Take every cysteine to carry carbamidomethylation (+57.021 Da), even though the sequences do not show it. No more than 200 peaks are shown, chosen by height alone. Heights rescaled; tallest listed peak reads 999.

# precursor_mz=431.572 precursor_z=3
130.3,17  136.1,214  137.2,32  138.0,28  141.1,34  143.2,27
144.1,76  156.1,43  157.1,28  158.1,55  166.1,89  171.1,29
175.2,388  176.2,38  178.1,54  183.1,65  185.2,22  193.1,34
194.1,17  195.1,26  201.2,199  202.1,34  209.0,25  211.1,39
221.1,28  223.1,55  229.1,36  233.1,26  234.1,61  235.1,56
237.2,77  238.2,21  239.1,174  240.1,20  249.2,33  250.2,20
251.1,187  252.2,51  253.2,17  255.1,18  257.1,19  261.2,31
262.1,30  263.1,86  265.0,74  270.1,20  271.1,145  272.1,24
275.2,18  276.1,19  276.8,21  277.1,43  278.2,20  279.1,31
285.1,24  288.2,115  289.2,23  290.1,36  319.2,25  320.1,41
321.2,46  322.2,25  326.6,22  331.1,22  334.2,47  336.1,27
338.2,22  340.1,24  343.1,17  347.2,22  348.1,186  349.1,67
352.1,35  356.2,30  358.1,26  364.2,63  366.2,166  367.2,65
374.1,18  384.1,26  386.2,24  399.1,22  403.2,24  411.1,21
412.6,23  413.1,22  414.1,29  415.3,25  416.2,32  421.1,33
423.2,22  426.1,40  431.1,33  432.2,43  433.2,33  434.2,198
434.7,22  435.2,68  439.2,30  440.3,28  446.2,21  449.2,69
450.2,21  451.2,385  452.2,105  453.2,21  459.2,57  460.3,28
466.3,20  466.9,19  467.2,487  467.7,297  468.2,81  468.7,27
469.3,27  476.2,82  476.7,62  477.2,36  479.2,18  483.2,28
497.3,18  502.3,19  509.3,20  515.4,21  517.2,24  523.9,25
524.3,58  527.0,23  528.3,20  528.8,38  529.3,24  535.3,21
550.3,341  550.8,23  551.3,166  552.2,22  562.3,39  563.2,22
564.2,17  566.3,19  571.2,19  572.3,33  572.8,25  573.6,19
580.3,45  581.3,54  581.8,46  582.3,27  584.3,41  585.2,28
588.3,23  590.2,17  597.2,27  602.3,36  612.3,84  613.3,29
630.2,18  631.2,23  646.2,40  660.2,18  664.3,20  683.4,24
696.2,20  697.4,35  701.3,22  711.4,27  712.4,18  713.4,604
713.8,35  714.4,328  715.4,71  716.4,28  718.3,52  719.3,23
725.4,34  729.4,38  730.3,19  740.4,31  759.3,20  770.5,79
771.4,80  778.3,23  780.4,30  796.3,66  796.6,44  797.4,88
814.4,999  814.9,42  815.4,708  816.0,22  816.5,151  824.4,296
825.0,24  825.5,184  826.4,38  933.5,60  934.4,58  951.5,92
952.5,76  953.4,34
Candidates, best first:
1. IDLHTYVYLR 99%
Theoretical neutral mass: 1291.6925 Da
Intensity explained: 36%
Cleavages seen: 8 of 9
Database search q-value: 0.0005
Protein match: DNA-directed RNA polymerase subunit gamma (rpoC1, Q110H2)
Taxon: Trichodesmium erythraeum
Order not fixed by the main ion series: I1-D2
Fragment assignments: imm. Y (136.1), y1 (175.2), a2 (201.2), b2 (229.1), y2-NH3 (271.1), y2 (288.2), y3-NH3 (434.2), y3 (451.2), y3 iso1 (452.2), y7-H2O++ (467.2), y7++ (476.2), y4 (550.3), b5 (580.3), y5 (713.4), y6-NH3 (797.4), y6 (814.4), b7-H2O (824.4), y7 (951.5)

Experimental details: The sample under study is from Trichodesmium erythraeum IMS101. Experimental condition: strain: IMS101. The protease used was trypsin. Instrument = Orbitrap Fusion. Fragment masses are of low resolution, good to about 0.5 m/z.